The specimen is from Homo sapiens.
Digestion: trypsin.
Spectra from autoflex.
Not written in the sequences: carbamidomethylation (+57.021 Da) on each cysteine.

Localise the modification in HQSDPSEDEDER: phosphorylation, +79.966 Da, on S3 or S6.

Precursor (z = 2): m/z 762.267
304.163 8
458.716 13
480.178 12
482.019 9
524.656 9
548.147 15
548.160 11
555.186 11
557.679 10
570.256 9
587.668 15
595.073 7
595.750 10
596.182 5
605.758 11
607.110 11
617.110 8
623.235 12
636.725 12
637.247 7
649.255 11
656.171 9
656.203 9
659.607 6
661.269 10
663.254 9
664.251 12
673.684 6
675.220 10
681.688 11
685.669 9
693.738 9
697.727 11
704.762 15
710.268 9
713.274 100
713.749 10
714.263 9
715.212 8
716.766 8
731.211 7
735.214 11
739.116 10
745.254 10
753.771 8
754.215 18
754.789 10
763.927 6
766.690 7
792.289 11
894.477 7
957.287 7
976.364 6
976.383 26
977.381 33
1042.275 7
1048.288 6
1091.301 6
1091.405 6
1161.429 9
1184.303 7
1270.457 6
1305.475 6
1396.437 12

The ions b4 at 548.147, y8 at 976.383 and y9 at 1091.405 fit S3 and not S6. The modified site is S3, giving HQS[Phospho]DPSEDEDER.

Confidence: 99%
Labelled peaks:
304.16 y2
480.18 y8-NH3^2+
548.15 b4
663.25 y5
675.22 b11^2+
693.74 y11^2+
713.27 prec-H3PO4^2+
715.21 b6-NH3
792.29 y6
976.38 y8
1091.41 y9